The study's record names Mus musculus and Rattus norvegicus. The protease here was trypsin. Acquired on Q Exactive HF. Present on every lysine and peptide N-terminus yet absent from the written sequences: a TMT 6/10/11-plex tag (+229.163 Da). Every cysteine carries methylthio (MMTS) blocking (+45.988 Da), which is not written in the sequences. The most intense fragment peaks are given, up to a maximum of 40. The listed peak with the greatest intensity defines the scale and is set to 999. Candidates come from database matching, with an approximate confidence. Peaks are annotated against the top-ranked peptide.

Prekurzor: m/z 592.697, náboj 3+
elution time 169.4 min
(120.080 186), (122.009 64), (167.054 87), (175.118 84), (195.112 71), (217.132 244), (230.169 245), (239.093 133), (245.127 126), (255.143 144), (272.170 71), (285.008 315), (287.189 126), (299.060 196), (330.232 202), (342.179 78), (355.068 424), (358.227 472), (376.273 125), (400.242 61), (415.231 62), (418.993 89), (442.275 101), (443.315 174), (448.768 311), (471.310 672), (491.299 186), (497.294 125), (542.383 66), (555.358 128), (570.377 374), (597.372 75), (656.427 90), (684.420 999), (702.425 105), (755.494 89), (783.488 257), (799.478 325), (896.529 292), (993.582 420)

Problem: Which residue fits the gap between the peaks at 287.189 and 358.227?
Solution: Gap 71.038: alanine (A), residue mass 71.037.

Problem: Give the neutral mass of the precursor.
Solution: The neutral mass is 1775.069 Da, from (m/z − 1.00728) × 3.

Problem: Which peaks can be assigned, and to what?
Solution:
175.118  y1 +R
272.170  y2 +P
442.275  y4 +GL
555.358  y5 +L
702.425  y6 +F
799.478  y7 +P
400.242  y7^2
896.529  y8 +P
448.768  y8^2
993.582  y9 +P
497.294  y9^2
287.189  b1 +G
358.227  b2 +A
471.310  b3 +L
570.377  b4 +V
684.420  b5 +N
783.488  b6 +V
255.143  y2-17
330.232  a2
443.315  a3
542.383  a4
656.427  a5
755.494  a6
195.112  internal PP
217.132  internal PF-28
245.127  internal PF
342.179  internal PPF
415.231  internal PFLG
120.080  immonium F
230.169  intact tag

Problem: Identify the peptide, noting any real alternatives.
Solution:
* GALVNVPPPFLGLPR (very likely)

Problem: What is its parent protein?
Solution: Valine--tRNA ligase (Vars1, Q04462, Rattus norvegicus), residues 619 to 633; it is shared, with other genes numbering 1.

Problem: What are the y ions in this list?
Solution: y1, y2, y4, y5, y6, y7, y8 and y9.